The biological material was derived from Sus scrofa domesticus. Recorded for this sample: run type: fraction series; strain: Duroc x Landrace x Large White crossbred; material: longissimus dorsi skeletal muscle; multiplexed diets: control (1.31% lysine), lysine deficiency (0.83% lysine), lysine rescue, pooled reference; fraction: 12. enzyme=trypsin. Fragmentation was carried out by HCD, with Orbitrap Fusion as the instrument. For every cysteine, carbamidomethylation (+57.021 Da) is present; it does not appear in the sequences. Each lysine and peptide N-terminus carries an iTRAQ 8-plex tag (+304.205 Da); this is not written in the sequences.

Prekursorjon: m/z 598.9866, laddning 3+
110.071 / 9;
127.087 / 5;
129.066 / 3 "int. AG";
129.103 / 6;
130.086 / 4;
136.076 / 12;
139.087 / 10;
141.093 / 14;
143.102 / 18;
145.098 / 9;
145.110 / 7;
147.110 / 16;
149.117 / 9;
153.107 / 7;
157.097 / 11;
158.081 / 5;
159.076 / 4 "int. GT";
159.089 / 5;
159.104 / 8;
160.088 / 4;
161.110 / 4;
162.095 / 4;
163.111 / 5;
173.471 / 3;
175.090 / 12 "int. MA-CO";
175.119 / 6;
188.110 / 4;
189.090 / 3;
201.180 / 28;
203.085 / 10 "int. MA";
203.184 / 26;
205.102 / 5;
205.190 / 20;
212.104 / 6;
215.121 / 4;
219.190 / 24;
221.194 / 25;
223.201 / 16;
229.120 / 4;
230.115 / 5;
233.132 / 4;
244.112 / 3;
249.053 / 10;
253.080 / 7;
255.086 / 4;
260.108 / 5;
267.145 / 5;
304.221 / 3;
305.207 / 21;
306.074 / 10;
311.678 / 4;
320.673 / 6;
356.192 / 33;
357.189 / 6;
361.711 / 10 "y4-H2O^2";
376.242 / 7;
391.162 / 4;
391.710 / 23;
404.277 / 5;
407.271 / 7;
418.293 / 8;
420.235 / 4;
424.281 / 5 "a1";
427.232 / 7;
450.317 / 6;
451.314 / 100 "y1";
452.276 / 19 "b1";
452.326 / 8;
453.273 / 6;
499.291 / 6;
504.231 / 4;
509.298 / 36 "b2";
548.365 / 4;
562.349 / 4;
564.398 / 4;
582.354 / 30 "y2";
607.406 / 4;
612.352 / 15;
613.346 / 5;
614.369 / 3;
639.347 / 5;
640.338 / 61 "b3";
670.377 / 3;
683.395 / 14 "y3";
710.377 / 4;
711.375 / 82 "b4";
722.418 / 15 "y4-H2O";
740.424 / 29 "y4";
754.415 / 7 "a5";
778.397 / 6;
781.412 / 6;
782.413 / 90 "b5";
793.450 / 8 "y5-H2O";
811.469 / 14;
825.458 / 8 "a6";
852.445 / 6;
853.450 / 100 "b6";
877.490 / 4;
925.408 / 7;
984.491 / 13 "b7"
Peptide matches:
  FGMAAAMAGTMK: 0.99
Mods: only the fixed ones
Formula: C64[13C]14H131N19[15N]2O20S3
Matched intensity: 50%
Backbone bonds with an ion: 11 of 11
Source protein: Very long-chain specific acyl-CoA dehydrogenase, mitochondrial (ACADVL, A0A0B8RTA8)
Position in protein: 339-350
Protein's organism: Sus scrofa
Order not shown by the fragments: none